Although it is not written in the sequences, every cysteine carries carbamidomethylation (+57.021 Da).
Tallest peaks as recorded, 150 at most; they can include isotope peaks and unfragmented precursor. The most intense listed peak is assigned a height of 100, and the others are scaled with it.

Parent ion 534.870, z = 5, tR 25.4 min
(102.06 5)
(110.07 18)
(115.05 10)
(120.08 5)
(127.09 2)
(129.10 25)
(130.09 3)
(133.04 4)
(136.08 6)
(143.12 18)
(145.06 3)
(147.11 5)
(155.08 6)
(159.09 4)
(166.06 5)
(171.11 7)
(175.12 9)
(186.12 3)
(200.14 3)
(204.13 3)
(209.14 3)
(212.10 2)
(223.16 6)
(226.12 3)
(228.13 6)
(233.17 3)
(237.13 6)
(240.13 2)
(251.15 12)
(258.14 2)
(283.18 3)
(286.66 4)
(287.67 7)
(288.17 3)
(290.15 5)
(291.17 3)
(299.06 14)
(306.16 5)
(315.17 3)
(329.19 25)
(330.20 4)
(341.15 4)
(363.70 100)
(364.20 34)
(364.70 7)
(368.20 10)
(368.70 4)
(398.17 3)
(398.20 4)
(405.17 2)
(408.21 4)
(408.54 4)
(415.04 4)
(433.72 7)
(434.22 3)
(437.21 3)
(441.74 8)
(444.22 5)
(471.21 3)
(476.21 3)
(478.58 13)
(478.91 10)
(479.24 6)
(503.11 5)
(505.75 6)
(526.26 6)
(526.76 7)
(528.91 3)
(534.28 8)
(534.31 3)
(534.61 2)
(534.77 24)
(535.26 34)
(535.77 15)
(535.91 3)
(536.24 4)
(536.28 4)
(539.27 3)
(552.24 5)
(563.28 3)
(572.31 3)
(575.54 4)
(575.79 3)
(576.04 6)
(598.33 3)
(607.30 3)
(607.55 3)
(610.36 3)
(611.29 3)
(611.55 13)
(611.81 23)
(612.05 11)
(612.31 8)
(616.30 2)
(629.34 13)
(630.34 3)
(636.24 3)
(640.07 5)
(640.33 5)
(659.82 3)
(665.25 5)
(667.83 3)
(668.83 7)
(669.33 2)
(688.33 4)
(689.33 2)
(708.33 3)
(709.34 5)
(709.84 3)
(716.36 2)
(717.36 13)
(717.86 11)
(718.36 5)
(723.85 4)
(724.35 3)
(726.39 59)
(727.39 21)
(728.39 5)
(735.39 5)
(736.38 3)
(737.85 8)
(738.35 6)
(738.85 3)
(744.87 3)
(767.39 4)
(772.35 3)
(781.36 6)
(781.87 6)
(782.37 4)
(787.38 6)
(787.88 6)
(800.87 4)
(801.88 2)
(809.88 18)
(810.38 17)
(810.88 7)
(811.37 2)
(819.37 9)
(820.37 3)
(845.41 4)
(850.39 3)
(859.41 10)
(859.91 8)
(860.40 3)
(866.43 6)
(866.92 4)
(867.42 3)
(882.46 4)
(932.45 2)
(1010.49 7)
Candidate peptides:
1. GGLGSPGPKGDKGEPGGPGADGVPGKDGPR: 99%
PTMs: none | Explained intensity: 47% | Backbone bonds with an ion: 15 of 29 | From protein: Collagen alpha-1(III) chain (COL3A1, P02461) | Organism: Homo sapiens | Stretches of unproven order: G4-G7, P8-E14, G19-D21, G22-V23, G28-P29
Explained peaks:
363.70 → y7 2+
726.39 → y7
364.20 → y7 2+ M+1
329.19 → y3
611.81 → y13 2+
727.39 → y7 M+1
143.12 → GL-CO internal
478.58 → y16 3+
629.34 → y6
717.36 → y16 2+
717.86 → y16 2+ M+1
115.05 → b2
478.91 → y16 3+ M+1
175.12 → y1
612.31 → y13 2+ M+1
441.74 → y9 2+
668.83 → y15 2+
364.70 → y7 2+ M+2
171.11 → GL internal
228.13 → b3
479.24 → y16 3+ M+2
526.26 → b7
155.08 → PG internal
444.22 → y4
718.36 → y16 2+ M+2
728.39 → y7 M+2
640.33 → y14 2+
102.06 → Imm-E
330.20 → y3 M+1
408.21 → y13 3+
341.15 → GEPG internal
398.20 → PKGD internal
408.54 → y13 3+ M+1
286.66 → y5 2+
563.28 → y12 2+
200.14 → a3
398.17 → PGADG internal
283.18 → GPK internal
572.31 → y5
630.34 → y6 M+1
186.12 → KG internal
315.17 → y6 2+
145.06 → GS internal
437.21 → PGGPGA internal
226.12 → PGA internal
667.83 → b15 2+
669.33 → y15 2+ M+1
240.13 → LGS-H2O internal
127.09 → PG-CO internal
212.10 → PGG internal
258.14 → LGS internal

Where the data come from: The material is from Homo sapiens. Conditions of this sample: method: strong cation exchange fractionation; extract: strong cation exchange peptide fraction; fraction: SCX fraction X. Proteins were cut into peptides with trypsin. Fragmentation mode: HCD.